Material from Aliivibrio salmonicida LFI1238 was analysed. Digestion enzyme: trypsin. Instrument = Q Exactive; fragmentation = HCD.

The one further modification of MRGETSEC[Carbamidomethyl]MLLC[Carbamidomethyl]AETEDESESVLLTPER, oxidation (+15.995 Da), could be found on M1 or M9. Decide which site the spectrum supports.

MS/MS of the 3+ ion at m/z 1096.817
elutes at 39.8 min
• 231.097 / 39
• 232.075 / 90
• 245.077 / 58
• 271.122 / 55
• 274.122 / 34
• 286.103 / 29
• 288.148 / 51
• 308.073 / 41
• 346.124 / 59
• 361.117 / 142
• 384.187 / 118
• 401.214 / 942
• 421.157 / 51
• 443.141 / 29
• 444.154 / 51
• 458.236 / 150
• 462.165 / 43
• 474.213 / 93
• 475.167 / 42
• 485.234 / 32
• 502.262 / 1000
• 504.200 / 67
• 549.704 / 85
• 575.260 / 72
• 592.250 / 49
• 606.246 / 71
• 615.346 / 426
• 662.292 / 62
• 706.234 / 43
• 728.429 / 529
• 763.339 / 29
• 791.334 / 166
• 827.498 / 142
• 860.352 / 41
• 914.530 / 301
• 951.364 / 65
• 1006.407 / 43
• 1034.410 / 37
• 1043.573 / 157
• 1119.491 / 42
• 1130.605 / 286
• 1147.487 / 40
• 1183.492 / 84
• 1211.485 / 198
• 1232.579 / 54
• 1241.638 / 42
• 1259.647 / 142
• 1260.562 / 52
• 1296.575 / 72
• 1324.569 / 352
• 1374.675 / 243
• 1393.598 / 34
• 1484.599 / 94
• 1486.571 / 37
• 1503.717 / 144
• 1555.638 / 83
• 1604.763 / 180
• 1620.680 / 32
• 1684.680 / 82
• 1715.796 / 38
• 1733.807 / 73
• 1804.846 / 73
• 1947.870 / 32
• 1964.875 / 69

The site of modification is M9; the peptide is MRGETSEC[Carbamidomethyl]M[Oxidation]LLC[Carbamidomethyl]AETEDESESVLLTPER. M9 fits b_4 at 474.213, b_5 at 575.260 and b_7 at 791.334; the alternative, M1, fails to.

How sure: 99%
Peak assignments: 502.26 y_4, 401.21 y_3, 728.43 y_6, 615.35 y_5, 1324.57 b_11, 914.53 y_8, 1130.61 y_10, 1374.68 y_12, 1211.49 b_10, 1604.76 y_14, 791.33 b_7, 1043.57 y_9, 1503.72 y_13, 827.50 y_7, 1259.65 y_11, 361.12 internal C[Carbamidomethyl]AE, 384.19 y_3-NH3, 1484.60 b_12, 474.21 b_4, 232.08 internal C[Carbamidomethyl]A, 549.70 b_9^2, 1183.49 a_10, 1555.64 b_13, 1684.68 b_14, 1804.85 y_16, 1733.81 y_15, 575.26 b_5, 1296.58 a_11, 606.25 b_10^2, 1964.88 y_17, 951.36 b_8, 662.29 b_6, 346.12 internal TED, 245.08 internal ED, 271.12 b_2-NH3, 1260.56 b_11-CH4SO, 421.16 internal C[Carbamidomethyl]M[Oxidation]L, 288.15 b_2, 462.17 internal C[Carbamidomethyl]AET, 1241.64 y_11-H2O, 475.17 internal ETED, 308.07 internal C[Carbamidomethyl]M[Oxidation], 1147.49 b_10-CH4SO, 231.10 internal ET, 1715.80 y_15-H2O, 274.12 internal LC[Carbamidomethyl], 485.23 y_4-NH3, 1620.68 b_14-CH4SO, 763.34 a_7